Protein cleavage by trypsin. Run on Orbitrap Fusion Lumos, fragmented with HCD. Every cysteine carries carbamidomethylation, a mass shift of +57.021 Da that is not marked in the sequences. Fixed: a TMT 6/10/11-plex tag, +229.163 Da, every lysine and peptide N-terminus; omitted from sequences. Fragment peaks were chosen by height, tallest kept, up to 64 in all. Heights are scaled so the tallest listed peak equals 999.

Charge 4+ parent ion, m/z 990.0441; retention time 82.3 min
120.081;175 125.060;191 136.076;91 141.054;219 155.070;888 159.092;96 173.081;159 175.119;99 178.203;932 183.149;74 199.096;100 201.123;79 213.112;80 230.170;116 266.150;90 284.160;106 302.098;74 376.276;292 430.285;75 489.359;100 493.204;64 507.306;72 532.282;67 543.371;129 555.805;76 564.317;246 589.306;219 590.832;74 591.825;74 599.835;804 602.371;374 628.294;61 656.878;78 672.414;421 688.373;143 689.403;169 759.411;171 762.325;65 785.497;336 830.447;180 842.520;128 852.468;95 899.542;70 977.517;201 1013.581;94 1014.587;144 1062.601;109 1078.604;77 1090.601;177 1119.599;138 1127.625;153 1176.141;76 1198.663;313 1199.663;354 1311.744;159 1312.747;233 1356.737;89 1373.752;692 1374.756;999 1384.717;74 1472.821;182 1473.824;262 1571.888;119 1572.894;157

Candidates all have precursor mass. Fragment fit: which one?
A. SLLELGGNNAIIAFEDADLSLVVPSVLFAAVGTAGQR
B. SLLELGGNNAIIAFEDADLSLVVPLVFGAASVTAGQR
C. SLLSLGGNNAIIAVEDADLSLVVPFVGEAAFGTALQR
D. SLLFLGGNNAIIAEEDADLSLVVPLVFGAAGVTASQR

(A)

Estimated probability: 99%
Ions assigned:
Imm-F 120.081
y1 175.119
intact tag 230.170
internal VPS-H2O 266.150
internal VPS 284.160
internal DAD 302.098
b2 430.285
y5 532.282
b3 543.371
y6 589.306
b4 672.414
y7 688.373
y8 759.411
b5 785.497
y9 830.447
b6 842.520
b7 899.542
y10 977.517
b8 1013.581
y11 1090.601
b9 1127.625
b10 1198.663
b10 M+1 1199.663
b11 1311.744
b11 M+1 1312.747
y14-NH3 1356.737
y14 1373.752
y14 M+1 1374.756
y15 1472.821
y15 M+1 1473.824
y16 1571.888
y16 M+1 1572.894